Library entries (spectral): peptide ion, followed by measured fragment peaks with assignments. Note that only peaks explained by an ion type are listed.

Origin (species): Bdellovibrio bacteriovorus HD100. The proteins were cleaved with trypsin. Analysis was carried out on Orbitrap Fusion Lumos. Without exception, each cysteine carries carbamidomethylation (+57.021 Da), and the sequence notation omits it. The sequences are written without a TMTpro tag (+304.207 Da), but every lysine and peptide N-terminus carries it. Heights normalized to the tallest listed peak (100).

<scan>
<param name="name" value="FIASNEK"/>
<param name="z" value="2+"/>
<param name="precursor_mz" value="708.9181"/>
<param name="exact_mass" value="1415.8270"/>
<ions>
  <Peak Mz="305.214" h="60" label="whole tag"/>
  <Peak Mz="424.288" h="36" label="a1"/>
  <Peak Mz="451.320" h="85" label="y1"/>
  <Peak Mz="452.283" h="100" label="b1"/>
  <Peak Mz="537.373" h="20" label="a2"/>
  <Peak Mz="565.366" h="65" label="b2"/>
  <Peak Mz="580.362" h="31" label="y2"/>
  <Peak Mz="636.404" h="53" label="b3"/>
  <Peak Mz="694.407" h="21" label="y3"/>
  <Peak Mz="723.435" h="37" label="b4"/>
  <Peak Mz="781.439" h="50" label="y4"/>
  <Peak Mz="837.486" h="12" label="b5"/>
  <Peak Mz="852.473" h="58" label="y5"/>
  <Peak Mz="938.528" h="14" label="a6"/>
  <Peak Mz="965.557" h="65" label="y6"/>
  <Peak Mz="966.522" h="30" label="b6"/>
</ions>
</scan>
Chance of being right: 99%

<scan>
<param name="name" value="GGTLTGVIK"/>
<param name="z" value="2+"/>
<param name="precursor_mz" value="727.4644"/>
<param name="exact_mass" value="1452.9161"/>
<ions>
  <Peak Mz="305.213" h="23" label="whole tag"/>
  <Peak Mz="362.236" h="20" label="b1"/>
  <Peak Mz="419.256" h="11" label="b2"/>
  <Peak Mz="451.319" h="100" label="y1"/>
  <Peak Mz="492.311" h="8" label="a3"/>
  <Peak Mz="520.305" h="37" label="b3"/>
  <Peak Mz="564.404" h="56" label="y2"/>
  <Peak Mz="605.393" h="14" label="a4"/>
  <Peak Mz="615.382" h="5" label="b4-H2O"/>
  <Peak Mz="633.389" h="43" label="b4"/>
  <Peak Mz="663.473" h="14" label="y3"/>
  <Peak Mz="718.459" h="23" label="precursor-H2O^2"/>
  <Peak Mz="720.492" h="52" label="y4"/>
  <Peak Mz="734.435" h="43" label="b5"/>
  <Peak Mz="791.457" h="53" label="b6"/>
  <Peak Mz="821.540" h="43" label="y5"/>
  <Peak Mz="862.529" h="20" label="a7"/>
  <Peak Mz="872.521" h="4" label="b7-H2O"/>
  <Peak Mz="890.524" h="99" label="b7"/>
  <Peak Mz="934.620" h="13" label="y6"/>
  <Peak Mz="985.602" h="4" label="b8-H2O"/>
  <Peak Mz="1003.608" h="75" label="b8"/>
  <Peak Mz="1035.677" h="5" label="y7"/>
  <Peak Mz="1092.694" h="12" label="y8"/>
</ions>
</scan>
Chance of being right: 99%

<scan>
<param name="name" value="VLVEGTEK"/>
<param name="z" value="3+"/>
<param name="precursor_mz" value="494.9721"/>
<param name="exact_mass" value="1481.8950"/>
<ions>
  <Peak Mz="203.102" h="4" label="internal TE-CO"/>
  <Peak Mz="226.163" h="2" label="y1^2"/>
  <Peak Mz="229.118" h="2" label="internal VE"/>
  <Peak Mz="231.097" h="2" label="internal TE"/>
  <Peak Mz="281.679" h="10" label="y2-H2O^2"/>
  <Peak Mz="305.214" h="9" label="whole tag"/>
  <Peak Mz="360.714" h="9" label="y4-H2O^2"/>
  <Peak Mz="376.287" h="9" label="a1"/>
  <Peak Mz="404.283" h="48" label="b1"/>
  <Peak Mz="451.320" h="58" label="y1"/>
  <Peak Mz="489.370" h="4" label="a2"/>
  <Peak Mz="517.367" h="100" label="b2"/>
  <Peak Mz="562.351" h="12" label="y2-H2O"/>
  <Peak Mz="580.362" h="29" label="y2"/>
  <Peak Mz="588.439" h="4" label="a3"/>
  <Peak Mz="616.435" h="52" label="b3"/>
  <Peak Mz="681.411" h="5" label="y3"/>
  <Peak Mz="717.481" h="2" label="a4"/>
  <Peak Mz="720.420" h="9" label="y4-H2O"/>
  <Peak Mz="738.431" h="10" label="y4"/>
  <Peak Mz="745.477" h="16" label="b4"/>
  <Peak Mz="802.499" h="9" label="b5"/>
  <Peak Mz="849.463" h="8" label="y5-H2O"/>
  <Peak Mz="867.474" h="2" label="y5"/>
  <Peak Mz="885.536" h="3" label="b6-H2O"/>
</ions>
</scan>
Chance of being right: 99%

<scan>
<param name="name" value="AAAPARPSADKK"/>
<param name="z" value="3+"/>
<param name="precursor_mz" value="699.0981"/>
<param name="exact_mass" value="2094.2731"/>
<ions>
  <Peak Mz="305.214" h="17" label="whole tag"/>
  <Peak Mz="376.253" h="3" label="b1"/>
  <Peak Mz="447.291" h="4" label="b2"/>
  <Peak Mz="451.319" h="100" label="y1"/>
  <Peak Mz="518.325" h="7" label="b3"/>
  <Peak Mz="606.835" h="15" label="b10^2"/>
  <Peak Mz="693.426" h="20" label="precursor-NH3^3"/>
  <Peak Mz="780.970" h="5" label="y9-NH3^2"/>
  <Peak Mz="789.488" h="7" label="y9^2"/>
  <Peak Mz="825.005" h="4" label="y10^2"/>
  <Peak Mz="825.493" h="4" label="b6-NH3"/>
  <Peak Mz="860.522" h="9" label="y11^2"/>
  <Peak Mz="883.618" h="11" label="y2"/>
  <Peak Mz="1212.668" h="13" label="b10"/>
  <Peak Mz="1253.767" h="5" label="y6"/>
</ions>
</scan>
Chance of being right: 99%